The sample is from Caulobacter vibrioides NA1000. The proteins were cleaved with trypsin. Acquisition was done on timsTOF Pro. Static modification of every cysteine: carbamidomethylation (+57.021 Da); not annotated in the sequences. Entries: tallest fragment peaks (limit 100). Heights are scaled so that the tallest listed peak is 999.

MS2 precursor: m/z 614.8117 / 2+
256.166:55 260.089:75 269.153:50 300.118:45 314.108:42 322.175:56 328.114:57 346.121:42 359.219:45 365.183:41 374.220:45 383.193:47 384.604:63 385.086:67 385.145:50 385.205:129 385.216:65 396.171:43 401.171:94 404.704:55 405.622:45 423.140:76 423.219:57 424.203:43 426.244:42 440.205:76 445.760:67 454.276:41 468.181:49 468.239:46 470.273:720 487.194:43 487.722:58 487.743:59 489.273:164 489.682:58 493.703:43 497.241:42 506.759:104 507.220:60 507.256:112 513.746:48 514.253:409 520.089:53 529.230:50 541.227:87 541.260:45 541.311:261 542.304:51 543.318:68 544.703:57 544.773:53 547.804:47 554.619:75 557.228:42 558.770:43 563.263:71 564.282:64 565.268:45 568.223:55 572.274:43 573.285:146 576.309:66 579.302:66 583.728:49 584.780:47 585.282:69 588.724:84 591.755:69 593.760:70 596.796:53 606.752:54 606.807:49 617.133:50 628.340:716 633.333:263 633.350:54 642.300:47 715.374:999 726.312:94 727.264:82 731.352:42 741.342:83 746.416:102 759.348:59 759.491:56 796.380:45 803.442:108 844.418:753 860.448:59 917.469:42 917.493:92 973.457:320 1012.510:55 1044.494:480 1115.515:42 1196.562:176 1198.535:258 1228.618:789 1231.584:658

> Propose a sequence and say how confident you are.
LAAEESSAPRPT 0.99

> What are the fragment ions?
y7 715.374, precursor 1228.618, y8 844.418, y4 470.273, y6 628.340, y10 1044.494, b5 514.253, y9 973.457, y5 541.311, b4 385.205, b10^2 iso1 507.256, b10^2 506.759, b8-H2O 741.342, b8 759.348, b3 256.166, b10 1012.510, y10-H2O^2 513.746